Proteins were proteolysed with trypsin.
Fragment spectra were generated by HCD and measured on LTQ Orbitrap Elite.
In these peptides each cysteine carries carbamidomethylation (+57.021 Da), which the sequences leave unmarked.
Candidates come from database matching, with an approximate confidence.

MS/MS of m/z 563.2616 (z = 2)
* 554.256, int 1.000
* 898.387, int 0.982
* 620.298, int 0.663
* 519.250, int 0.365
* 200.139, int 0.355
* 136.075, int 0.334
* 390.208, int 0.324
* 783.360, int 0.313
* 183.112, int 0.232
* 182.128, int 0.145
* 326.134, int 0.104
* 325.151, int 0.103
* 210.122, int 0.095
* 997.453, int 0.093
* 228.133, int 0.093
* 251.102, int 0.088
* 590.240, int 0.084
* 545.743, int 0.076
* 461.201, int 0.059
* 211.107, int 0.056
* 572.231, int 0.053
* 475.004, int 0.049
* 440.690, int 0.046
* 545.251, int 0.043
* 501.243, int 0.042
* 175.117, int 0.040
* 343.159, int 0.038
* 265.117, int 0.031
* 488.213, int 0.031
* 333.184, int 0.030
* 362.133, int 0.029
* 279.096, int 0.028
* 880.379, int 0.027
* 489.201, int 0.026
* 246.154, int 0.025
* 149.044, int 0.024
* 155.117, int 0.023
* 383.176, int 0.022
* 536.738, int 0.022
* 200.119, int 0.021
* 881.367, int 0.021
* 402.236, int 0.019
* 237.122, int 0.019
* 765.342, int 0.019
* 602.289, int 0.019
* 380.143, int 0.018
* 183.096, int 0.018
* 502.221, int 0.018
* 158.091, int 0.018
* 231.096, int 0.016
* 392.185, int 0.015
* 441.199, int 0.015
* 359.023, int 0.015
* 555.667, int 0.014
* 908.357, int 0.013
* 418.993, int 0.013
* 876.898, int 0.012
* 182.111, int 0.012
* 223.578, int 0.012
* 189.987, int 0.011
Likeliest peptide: QVDYTEGSAR - 99%
Modified residues: none
Chemical formula: C46H72N14O19
Monoisotopic mass: 1124.5098 Da
Intensity explained: 86%
Cleavages seen: 9 of 9
Observed mass: 1124.509 Da
Order taken from the database: none
Peak identities:
175.12 → y1
246.15 → y2
333.18 → y3
390.21 → y4
519.25 → y5
620.30 → y6
783.36 → y7
392.19 → y7++
898.39 → y8
997.45 → y9
228.13 → b2
343.16 → b3
158.09 → y1-NH3
501.24 → y5-H2O
502.22 → y5-NH3
602.29 → y6-H2O
765.34 → y7-H2O
383.18 → y7-H2O++
881.37 → y8-NH3
440.69 → y8-H2O++
210.12 → b2-H2O
211.11 → b2-NH3
325.15 → b3-H2O
326.13 → b3-NH3
488.21 → b4-H2O
489.20 → b4-NH3
590.24 → b5-NH3
200.14 → a2
554.26 → precursor-H2O++
231.10 → int. TE
237.12 → int. YT-CO
251.10 → int. DY-CO
265.12 → int. YT
279.10 → int. DY
362.13 → int. DYT-H2O
380.14 → int. DYT
136.08 → Imm-Y